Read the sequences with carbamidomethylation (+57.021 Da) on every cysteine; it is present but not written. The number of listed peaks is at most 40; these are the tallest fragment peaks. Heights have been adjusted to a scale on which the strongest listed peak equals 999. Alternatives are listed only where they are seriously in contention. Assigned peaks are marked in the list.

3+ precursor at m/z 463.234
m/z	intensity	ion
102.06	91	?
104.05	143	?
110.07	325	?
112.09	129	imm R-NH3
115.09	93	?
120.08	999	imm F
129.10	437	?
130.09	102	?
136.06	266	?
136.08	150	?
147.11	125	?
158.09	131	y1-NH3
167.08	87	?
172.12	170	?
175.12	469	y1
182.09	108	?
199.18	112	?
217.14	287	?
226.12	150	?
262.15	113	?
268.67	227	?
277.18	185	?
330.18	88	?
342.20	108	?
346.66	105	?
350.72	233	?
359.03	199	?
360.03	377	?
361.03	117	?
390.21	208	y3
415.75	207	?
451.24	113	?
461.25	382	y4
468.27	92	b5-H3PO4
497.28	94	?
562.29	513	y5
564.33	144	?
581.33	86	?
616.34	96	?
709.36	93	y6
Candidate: KGRGS[Phospho]IFTANTR
Match probability: 99%
Close rivals: none found
Elemental formula: C55H95N20O20P; Monoisotopic mass: 1386.6769 Da; Cleavages seen: 5 of 11; Measured neutral mass: 1386.680 Da; Order not shown by the fragments: K1-I6, N10-T11

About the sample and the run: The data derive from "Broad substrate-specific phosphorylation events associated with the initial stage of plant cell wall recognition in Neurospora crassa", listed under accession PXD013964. The sample comes from Neurospora crassa. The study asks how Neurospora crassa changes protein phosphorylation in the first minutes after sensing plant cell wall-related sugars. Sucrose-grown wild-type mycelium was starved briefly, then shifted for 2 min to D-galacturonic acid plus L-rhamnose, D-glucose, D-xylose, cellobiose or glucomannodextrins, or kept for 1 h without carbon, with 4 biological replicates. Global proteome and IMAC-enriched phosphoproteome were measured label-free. Sample conditions: strain: FGSC 2489; genotype: wild type; medium: Vogel's salts, pre-grown on 2% sucrose; treatment: cellobiose; dose: 0.5%; time: 2 minute; extract: IMAC phosphopeptide enrichment. The protease here was trypsin. What were the spectra measured on? Q Exactive.